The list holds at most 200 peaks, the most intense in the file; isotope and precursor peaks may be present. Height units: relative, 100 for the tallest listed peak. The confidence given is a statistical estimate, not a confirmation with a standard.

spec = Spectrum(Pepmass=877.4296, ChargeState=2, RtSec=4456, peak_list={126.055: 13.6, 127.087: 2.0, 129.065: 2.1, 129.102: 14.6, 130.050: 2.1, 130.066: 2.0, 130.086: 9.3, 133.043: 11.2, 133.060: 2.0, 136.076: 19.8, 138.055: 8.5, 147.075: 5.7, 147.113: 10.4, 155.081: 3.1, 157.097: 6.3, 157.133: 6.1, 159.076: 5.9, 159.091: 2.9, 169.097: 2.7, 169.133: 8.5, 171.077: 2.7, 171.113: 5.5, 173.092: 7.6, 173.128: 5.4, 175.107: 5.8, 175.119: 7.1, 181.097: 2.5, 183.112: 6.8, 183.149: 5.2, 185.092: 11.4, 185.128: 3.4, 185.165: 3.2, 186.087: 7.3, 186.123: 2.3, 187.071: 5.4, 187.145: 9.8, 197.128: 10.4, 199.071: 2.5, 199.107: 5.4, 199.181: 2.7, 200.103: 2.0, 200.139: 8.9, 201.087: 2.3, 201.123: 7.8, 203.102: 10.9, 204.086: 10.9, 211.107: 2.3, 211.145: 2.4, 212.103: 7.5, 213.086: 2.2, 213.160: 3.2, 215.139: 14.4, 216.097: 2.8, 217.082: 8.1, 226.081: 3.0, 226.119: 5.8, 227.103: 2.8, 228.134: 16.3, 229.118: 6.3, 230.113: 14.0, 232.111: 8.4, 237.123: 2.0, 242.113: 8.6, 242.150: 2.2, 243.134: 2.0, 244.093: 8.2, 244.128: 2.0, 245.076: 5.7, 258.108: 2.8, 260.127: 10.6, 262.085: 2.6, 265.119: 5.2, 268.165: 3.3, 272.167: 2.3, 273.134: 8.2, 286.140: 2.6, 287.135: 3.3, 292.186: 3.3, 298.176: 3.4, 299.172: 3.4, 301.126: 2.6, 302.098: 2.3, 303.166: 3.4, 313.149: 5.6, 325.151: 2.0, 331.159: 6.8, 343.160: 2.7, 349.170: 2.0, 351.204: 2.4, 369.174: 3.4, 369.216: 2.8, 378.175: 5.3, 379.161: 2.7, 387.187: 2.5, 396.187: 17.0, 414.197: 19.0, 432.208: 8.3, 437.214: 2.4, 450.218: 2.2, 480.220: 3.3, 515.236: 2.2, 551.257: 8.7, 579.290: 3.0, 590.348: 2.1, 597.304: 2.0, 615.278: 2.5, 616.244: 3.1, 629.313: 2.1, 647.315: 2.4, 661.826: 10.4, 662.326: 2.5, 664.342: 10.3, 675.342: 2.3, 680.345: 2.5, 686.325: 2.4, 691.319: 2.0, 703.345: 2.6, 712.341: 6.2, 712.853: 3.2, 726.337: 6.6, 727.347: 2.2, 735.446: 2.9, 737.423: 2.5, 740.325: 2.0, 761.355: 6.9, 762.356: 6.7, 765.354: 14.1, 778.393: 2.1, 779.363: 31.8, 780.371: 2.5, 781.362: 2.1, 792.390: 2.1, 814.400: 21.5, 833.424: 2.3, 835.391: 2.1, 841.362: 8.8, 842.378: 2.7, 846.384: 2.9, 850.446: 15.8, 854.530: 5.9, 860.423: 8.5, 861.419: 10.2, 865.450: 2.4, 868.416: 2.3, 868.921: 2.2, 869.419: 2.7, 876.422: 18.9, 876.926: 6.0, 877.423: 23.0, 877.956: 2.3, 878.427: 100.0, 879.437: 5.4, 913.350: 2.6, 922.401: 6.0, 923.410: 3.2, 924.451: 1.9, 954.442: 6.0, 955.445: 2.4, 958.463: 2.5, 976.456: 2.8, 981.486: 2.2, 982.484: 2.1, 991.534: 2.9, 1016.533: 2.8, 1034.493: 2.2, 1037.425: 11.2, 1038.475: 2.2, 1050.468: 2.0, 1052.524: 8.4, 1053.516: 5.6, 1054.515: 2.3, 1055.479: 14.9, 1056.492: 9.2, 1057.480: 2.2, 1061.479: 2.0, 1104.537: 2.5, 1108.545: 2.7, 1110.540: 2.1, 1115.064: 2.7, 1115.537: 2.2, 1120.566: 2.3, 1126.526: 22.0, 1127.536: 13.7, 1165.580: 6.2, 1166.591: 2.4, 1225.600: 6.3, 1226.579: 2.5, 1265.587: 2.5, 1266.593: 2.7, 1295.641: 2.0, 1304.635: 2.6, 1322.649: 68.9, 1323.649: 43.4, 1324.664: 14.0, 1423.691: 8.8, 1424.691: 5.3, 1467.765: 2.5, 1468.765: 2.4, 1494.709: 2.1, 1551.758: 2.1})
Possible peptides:
- TTGATPVATIDEFTSDK	99%
Cleavages seen: 13 of 16; Protein: T-complex protein 1 subunit delta (GL50803_0017482, A8BFG4); Position in protein: 318-334; Species: Giardia intestinalis; Precursor neutral mass: 1752.845 Da; Peptide ends: one end was not made by the enzyme; Order taken from the database: E12-F13, S15-D16
Fragment annotation:
y12	1322.65
y12 isotope	1323.65
prec++	877.42
y10	1126.53
b5-H2O	414.20
y9	1055.48
y1-H2O	129.10
int TGA	230.11
y10 isotope	1127.54
b2-H2O	185.09
b2	203.10
b3	260.13
y12++	661.83
y1	147.11
y1-NH3	130.09
y13	1423.69
y7	841.36
b3-H2O	242.11
b5	432.21
int TGA-H2O	212.10
b4	331.16
y6	726.34
y11	1225.60
y13++	712.34
y8	954.44
a2	175.11
b4-H2O	313.15
y13 isotope	1424.69
a4	303.17
int TPV	298.18
int PVA	268.17
int ATPV	369.22
prec-H2O++ 2nd isotope	869.42
y13-H2O++	703.35
b13	1304.64
y12++ isotope	662.33
y8 isotope	955.45
prec-H2O++	868.42
y4	450.22
prec-H2O++ isotope	868.92
y9-NH3	1038.48
y6 isotope	727.35
y15	1551.76
y14	1494.71
y3	349.17
y2-H2O	244.13

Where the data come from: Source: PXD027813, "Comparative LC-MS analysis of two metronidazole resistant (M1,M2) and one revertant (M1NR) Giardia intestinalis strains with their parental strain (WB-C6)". The sample under study is from Giardia lamblia ATCC 50803. The digesting enzyme was trypsin. Which instrument and fragmentation? Q Exactive Plus and HCD.